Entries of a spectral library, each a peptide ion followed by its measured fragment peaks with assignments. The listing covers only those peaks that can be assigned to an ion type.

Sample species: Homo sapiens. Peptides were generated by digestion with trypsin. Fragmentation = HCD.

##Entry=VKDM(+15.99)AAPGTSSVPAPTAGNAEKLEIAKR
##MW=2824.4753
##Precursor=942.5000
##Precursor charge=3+
peak,m/z,Intensity,Annotation
1,175.119,100,y1+
2,226.118,10,APG internal
3,256.129,31,PGT internal
4,327.167,9,APGT internal
5,334.107,56,DM(+15.99)A internal
6,343.160,16,PGTS internal
7,343.198,13,b3+
8,374.251,10,y3+
9,405.144,44,DM(+15.99)AA internal
10,444.213,9,b9++
11,487.336,36,y4+
12,568.310,38,b6-CH4SO+
13,604.312,17,a6+
14,616.376,15,y5+
15,632.304,42,b6+
16,650.371,11,y12++
17,700.893,13,y13++
18,729.463,27,y6+
19,740.906,13,y14-NH3++
20,749.420,100,y14++
21,833.468,79,y16++
22,857.559,32,y7+
23,986.604,26,y8+
24,1043.485,11,b11-H2O+
25,1061.483,14,b11+
26,1096.557,13,b23-H2O++
27,1097.585,44,y22++
28,1160.562,28,b12+
29,1171.669,11,y10+
30,1228.704,75,y11+
31,1299.734,16,y12+
32,1497.816,57,y14+
33,1568.883,15,y15+
34,1665.936,55,y16+
35,1666.935,63,y16+ M+1
$$$$
Confidence: 0.99